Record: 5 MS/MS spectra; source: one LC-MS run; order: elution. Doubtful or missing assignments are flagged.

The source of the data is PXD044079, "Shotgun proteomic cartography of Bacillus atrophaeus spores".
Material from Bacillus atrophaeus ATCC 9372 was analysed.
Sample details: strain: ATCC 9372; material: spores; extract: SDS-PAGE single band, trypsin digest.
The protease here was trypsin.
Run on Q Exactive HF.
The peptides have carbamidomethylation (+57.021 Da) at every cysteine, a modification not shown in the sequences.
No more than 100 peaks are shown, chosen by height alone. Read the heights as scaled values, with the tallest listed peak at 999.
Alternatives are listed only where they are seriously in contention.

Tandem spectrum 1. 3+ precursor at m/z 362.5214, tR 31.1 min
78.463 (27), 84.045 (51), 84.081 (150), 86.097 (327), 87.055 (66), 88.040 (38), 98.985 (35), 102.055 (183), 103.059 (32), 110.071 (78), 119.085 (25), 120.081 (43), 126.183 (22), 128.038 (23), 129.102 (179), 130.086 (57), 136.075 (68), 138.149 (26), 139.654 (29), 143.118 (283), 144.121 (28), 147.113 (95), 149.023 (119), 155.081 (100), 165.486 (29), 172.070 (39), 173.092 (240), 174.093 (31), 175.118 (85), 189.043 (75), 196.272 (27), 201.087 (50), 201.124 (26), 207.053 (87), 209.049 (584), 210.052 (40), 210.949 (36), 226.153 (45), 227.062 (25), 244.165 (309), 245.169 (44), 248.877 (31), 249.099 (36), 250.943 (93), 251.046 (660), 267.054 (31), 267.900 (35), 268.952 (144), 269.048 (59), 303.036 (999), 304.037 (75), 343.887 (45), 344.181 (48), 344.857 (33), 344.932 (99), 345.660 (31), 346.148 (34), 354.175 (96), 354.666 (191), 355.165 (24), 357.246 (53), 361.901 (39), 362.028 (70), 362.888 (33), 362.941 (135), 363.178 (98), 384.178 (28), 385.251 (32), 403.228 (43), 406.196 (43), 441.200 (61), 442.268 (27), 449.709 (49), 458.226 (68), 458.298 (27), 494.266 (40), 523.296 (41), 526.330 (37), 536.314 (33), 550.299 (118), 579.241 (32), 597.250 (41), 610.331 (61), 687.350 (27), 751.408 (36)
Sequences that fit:
#1 GINNHFVER (0.99)
Precursor error: +0.9 ppm
Stretches of unproven order: G1-I2, V7-E8
Peak annotations: 84.045 imm E-H2O | 86.097 imm L/I | 87.055 imm N | 102.055 imm E | 103.059 imm E isotope | 110.071 imm H | 120.081 imm F | 143.118 a(2) | 144.121 a(2) isotope | 175.118 y(1) | 344.181 y(5)++ | 403.228 y(3) | 449.709 y(7)-NH3++ | 458.226 y(7)++ | 550.299 y(4) | 687.350 y(5)

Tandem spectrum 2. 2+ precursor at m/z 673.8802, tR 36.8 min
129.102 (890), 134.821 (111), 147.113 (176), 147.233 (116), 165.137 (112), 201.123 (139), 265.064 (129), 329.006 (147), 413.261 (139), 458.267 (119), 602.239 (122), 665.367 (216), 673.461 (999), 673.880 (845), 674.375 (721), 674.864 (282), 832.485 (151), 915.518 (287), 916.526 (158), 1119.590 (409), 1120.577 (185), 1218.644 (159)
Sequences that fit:
#1 KVDTAVEDLTKK (0.90)
Precursor error: +0.4 ppm
Stretches of unproven order: D3-A5, V6-K11
Peak annotations: 129.102 y(1)-H2O | 147.113 y(1) | 665.367 p-NH3++ | 673.880 p++ | 832.485 y(7) | 1119.590 y(10) | 1218.644 y(11)

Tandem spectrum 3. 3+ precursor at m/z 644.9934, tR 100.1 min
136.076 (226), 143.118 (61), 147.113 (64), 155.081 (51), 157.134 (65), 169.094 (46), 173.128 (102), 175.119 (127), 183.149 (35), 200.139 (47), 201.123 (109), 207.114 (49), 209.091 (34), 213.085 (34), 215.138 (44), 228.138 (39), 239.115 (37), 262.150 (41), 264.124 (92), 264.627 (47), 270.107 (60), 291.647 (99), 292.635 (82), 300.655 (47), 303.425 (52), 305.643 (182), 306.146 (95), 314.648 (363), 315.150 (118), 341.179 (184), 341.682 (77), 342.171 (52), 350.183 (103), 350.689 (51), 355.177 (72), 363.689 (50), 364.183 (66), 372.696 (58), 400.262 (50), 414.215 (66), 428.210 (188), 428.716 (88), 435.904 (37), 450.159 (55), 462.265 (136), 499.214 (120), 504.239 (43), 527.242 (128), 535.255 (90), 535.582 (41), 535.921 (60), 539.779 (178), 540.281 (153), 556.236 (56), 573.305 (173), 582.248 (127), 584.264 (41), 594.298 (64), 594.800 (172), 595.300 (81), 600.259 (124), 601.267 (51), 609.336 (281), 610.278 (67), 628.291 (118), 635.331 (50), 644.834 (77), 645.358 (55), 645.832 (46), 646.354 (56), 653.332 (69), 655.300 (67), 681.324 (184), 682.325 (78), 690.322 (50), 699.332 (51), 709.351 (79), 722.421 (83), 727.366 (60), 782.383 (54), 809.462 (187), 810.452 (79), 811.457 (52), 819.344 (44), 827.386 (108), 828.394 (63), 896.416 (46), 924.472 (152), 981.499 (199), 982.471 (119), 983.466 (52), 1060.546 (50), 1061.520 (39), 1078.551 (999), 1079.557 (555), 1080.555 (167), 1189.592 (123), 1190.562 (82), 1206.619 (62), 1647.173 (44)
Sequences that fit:
#1 LQAEGIDGELYIAGDGVGR (0.60)
Peak annotations: 136.076 imm Y | 175.119 y(1) | 594.800 y(12)-H2O++ | 595.300 y(12)-H2O++ isotope | 709.351 b(7)-H2O | 727.366 b(7) | 896.416 b(9)-NH3 | 1189.592 b(11) | 1206.619 y(12)

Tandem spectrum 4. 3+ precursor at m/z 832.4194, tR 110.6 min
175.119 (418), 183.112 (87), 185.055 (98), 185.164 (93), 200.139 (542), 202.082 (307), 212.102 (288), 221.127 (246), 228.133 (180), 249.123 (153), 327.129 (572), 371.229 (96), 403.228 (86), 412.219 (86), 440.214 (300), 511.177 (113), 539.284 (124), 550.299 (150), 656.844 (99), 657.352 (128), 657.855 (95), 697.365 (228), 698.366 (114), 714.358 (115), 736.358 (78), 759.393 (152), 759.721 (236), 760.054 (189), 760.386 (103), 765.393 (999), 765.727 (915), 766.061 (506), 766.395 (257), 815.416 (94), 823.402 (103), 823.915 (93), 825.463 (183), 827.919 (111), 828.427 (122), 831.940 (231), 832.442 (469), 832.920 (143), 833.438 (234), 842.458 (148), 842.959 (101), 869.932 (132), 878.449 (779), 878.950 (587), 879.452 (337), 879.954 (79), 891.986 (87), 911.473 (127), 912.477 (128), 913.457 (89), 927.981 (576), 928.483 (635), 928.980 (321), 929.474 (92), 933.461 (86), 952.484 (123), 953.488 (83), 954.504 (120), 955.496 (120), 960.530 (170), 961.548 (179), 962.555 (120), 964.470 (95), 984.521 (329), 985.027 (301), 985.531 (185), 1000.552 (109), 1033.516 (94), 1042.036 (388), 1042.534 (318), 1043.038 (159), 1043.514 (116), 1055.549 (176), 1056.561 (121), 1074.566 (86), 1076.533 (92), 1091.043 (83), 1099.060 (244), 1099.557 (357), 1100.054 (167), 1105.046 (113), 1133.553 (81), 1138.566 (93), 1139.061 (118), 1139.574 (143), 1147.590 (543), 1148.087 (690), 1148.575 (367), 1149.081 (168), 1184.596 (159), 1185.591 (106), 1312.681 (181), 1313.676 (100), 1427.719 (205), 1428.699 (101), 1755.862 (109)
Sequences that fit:
#1 SNPNDLVTNIDKETEKFFIDR (0.99)
Precursor error: +1.0 ppm
Stretches of unproven order: S1-N2, N9-I10, I19-D20
Peak annotations: 175.119 y(1) | 185.055 b(2)-NH3 | 200.139 int NI-CO | 202.082 b(2) | 212.102 int NP | 228.133 int NI | 327.129 int PND | 403.228 y(3) | 440.214 int PNDL | 511.177 b(5)-NH3 | 539.284 int PNDLV | 550.299 y(4) | 656.844 y(10)++ | 697.365 y(5) | 698.366 y(5) isotope | 714.358 y(11)++ | 765.393 y(19)+++ | 765.727 y(19)+++ isotope | 766.061 y(19)+++ 2nd isotope | 766.395 y(19)+++ 3rd isotope | 823.402 b(8)-H2O | 825.463 y(6) | 827.919 y(13)++ | 828.427 y(13)++ isotope | 869.932 y(14)-NH3++ | 878.449 y(14)++ | 878.950 y(14)++ isotope | 879.452 y(14)++ 2nd isotope | 879.954 y(14)++ 3rd isotope | 927.981 y(15)++ | 928.483 y(15)++ isotope | 928.980 y(15)++ 2nd isotope | 929.474 y(15)++ 3rd isotope | 954.504 y(7) | 964.470 b(17)-H2O++ | 984.521 y(16)++ | 985.027 y(16)++ isotope | 985.531 y(16)++ 2nd isotope | 1033.516 y(17)-NH3++ | 1042.036 y(17)++ | 1042.534 y(17)++ isotope | 1043.038 y(17)++ 2nd isotope | 1055.549 y(8) | 1056.561 y(8) isotope | 1099.060 y(18)++ | 1099.557 y(18)++ isotope | 1100.054 y(18)++ 2nd isotope | 1138.566 y(19)-H2O++ | 1139.061 y(19)-H2O++ isotope | 1147.590 y(19)++ | 1148.087 y(19)++ isotope | 1184.596 y(9) | 1185.591 y(9) isotope | 1312.681 y(10) | 1313.676 y(10) isotope | 1427.719 y(11) | 1755.862 y(14)

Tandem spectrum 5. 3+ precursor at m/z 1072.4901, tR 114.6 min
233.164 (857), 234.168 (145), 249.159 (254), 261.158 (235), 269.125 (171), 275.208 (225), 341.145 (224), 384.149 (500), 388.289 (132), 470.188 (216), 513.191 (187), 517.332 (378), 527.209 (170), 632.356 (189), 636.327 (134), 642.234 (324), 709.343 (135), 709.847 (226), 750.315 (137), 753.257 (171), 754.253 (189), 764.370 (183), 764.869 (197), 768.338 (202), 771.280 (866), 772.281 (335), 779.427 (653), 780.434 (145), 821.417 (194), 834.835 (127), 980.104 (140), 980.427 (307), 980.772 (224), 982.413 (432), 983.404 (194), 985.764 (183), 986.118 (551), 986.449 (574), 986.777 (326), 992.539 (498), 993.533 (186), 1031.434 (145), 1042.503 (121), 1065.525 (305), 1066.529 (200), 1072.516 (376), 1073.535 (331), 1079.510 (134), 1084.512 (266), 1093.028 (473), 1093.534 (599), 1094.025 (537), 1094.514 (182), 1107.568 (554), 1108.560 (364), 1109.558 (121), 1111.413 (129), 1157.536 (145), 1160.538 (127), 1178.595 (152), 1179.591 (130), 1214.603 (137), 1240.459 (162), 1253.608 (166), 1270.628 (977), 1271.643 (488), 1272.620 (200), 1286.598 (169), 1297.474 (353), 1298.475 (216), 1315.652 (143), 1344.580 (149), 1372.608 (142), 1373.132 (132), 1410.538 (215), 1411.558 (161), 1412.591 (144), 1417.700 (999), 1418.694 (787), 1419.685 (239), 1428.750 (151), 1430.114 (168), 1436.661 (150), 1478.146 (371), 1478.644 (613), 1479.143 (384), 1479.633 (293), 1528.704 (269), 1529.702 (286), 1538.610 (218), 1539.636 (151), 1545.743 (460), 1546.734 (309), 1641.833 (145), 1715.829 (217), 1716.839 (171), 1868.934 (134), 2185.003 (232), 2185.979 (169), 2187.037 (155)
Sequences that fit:
#1 IFPNGDEEEPNEEGLQFYDNVFDELKK (0.99)
Precursor error: -4.2 ppm
Stretches of unproven order: I1-F2, P3-N4, G5-D6, P10-E13, G14-L15, N20-V21
Peak annotations: 233.164 a(2) | 234.168 a(2) isotope | 261.158 b(2) | 269.125 int PNG | 275.208 y(2) | 341.145 int EPN | 384.149 int PNGD | 388.289 y(3) | 470.188 int EEPN | 513.191 int PNGDE | 517.332 y(4) | 527.209 int PNEEG | 632.356 y(5) | 642.234 int PNGDEE | 709.343 y(11)++ | 709.847 y(11)++ isotope | 764.370 y(12)-H2O++ | 764.869 y(12)-NH3++ | 779.427 y(6) | 780.434 y(6) isotope | 821.417 y(13)-NH3++ | 992.539 y(8) | 1031.434 b(9) | 1084.512 y(18)-NH3++ | 1093.028 y(18)++ | 1093.534 y(18)++ isotope | 1107.568 y(9) | 1157.536 y(19)++ | 1253.608 y(10)-NH3 | 1270.628 y(10) | 1286.598 y(21)++ | 1372.608 y(23)++ | 1417.700 y(11) | 1418.694 y(11) isotope | 1419.685 y(11) 2nd isotope | 1478.146 y(25)++ | 1478.644 y(25)++ isotope | 1479.143 y(25)++ 2nd isotope | 1479.633 y(25)++ 3rd isotope | 1528.704 y(12)-NH3 | 1529.702 y(12)-NH3 isotope | 1539.636 b(14)-H2O | 1545.743 y(12) | 1546.734 y(12) isotope | 1641.833 y(13)-NH3 | 1715.829 y(14) | 1716.839 y(14) isotope | 2185.003 y(18)